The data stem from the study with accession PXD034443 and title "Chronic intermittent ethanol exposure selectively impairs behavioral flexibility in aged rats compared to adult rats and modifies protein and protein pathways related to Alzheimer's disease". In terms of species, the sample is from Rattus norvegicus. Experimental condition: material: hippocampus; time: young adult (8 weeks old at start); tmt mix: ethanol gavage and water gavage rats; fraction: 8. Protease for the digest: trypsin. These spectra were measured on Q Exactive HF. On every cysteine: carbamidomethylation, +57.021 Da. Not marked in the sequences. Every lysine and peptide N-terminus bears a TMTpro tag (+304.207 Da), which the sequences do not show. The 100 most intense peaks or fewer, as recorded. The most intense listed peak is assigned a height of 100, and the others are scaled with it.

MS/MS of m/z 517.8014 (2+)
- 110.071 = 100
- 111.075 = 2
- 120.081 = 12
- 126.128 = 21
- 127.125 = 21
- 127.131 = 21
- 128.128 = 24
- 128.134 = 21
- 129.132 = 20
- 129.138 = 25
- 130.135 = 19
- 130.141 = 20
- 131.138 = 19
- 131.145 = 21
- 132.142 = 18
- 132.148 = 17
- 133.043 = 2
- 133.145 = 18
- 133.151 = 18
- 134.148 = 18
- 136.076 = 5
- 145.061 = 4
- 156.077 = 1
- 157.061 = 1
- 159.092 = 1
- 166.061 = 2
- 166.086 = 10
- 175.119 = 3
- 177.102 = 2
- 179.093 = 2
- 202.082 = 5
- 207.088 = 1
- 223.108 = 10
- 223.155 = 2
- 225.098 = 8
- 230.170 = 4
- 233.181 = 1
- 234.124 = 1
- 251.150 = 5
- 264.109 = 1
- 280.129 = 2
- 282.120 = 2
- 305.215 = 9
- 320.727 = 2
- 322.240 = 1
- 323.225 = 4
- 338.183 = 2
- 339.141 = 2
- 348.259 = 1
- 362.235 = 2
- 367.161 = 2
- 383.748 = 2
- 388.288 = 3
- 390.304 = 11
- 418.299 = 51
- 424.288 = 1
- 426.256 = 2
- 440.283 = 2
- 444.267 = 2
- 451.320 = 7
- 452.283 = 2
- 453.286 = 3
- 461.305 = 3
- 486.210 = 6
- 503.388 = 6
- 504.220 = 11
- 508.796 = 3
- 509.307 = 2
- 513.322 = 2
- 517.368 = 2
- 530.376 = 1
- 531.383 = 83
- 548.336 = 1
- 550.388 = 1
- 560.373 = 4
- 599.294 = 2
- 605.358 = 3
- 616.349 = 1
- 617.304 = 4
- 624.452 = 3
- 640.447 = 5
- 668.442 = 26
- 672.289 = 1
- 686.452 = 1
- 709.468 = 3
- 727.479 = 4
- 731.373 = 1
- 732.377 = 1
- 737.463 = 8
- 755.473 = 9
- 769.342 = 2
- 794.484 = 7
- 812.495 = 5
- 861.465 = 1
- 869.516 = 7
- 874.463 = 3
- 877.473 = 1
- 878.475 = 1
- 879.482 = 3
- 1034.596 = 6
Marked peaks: 166.086 = y1 +F, 223.108 = y2 +G, 280.129 = y3 +G, 367.161 = y4 +S, 504.220 = y5 +H, 617.304 = y6 +L, 418.299 = b1 +I, 531.383 = b2 +L, 668.442 = b3 +H, 755.473 = b4 +S, 812.495 = b5 +G, 869.516 = b6 +G, 486.210 = y5-H2O, 599.294 = y6-H2O, 737.463 = b4-H2O, 794.484 = b5-H2O, 426.256 = b6-H2O 2+, 390.304 = a1, 503.388 = a2, 640.447 = a3, 727.479 = a4, 508.796 = p-H2O 2+, 1034.596 = p, 145.061 = internal SG, 202.082 = internal SGG, 207.088 = internal HS-H2O, 223.155 = internal LH-CO, 225.098 = internal HS, 251.150 = internal LH, 264.109 = internal HSG-H2O, 282.120 = internal HSG, 338.183 = internal LHS, 339.141 = internal HSGG, 110.071 = Imm-H, 120.081 = Imm-F, 305.215 = whole tag, 126.128 = reporter ion, 127.125 = reporter ion, 127.131 = reporter ion, 128.128 = reporter ion, 128.134 = reporter ion, 129.132 = reporter ion, 129.138 = reporter ion, 130.135 = reporter ion, 130.141 = reporter ion, 131.138 = reporter ion, 131.145 = reporter ion, 132.142 = reporter ion, 132.148 = reporter ion, 133.145 = reporter ion, 133.151 = reporter ion, 134.148 = reporter ion, 111.075 = Imm-H isotope
Proposed peptide: ILHSGGF [70%] or ILSHGGF [5%]
Two adjacent residues could be the other way round.